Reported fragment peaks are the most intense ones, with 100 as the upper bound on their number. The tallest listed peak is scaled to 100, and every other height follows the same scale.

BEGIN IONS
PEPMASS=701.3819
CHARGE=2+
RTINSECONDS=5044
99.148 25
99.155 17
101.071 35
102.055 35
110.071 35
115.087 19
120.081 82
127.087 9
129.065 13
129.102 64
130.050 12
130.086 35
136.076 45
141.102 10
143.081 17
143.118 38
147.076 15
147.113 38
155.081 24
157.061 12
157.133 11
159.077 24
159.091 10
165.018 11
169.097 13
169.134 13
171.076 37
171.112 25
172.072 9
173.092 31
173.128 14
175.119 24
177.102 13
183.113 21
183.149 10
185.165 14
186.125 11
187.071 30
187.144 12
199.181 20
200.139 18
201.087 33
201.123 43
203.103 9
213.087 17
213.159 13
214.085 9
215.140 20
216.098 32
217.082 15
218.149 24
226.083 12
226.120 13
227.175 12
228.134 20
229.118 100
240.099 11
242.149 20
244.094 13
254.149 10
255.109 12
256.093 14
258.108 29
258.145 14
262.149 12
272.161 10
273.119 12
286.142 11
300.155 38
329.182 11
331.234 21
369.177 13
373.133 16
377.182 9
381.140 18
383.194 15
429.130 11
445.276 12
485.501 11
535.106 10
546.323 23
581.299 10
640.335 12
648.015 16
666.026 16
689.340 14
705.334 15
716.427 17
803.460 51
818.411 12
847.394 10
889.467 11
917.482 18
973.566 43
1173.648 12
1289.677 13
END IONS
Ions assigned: 229.118 b2, 129.102 y1-H2O, 803.460 y8, 973.566 y10, 201.123 a2, 147.113 y1, 300.155 b3, 102.055 E immonium, 130.086 y1-NH3, 258.108 int. AEG, 218.149 y2, 546.323 y5, 331.234 y3, 200.139 y2-H2O, 716.427 y7, 373.133 int. DAEG, 258.145 int. GLS, 445.276 y4, 1173.648 y12, 329.182 int. LTN, 240.099 int. AEG-H2O, 272.161 a3
Top candidate: IDAEGLSGLTNLAK - near certain
Precursor mass error: -1.3 ppm
Bonds covered: 10 of 13
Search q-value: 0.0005
Observed mass: 1400.749 Da

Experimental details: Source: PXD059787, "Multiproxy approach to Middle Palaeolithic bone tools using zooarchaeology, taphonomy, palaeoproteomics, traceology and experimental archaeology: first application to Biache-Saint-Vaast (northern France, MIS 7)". Enzyme: trypsin. Fragmentation: HCD.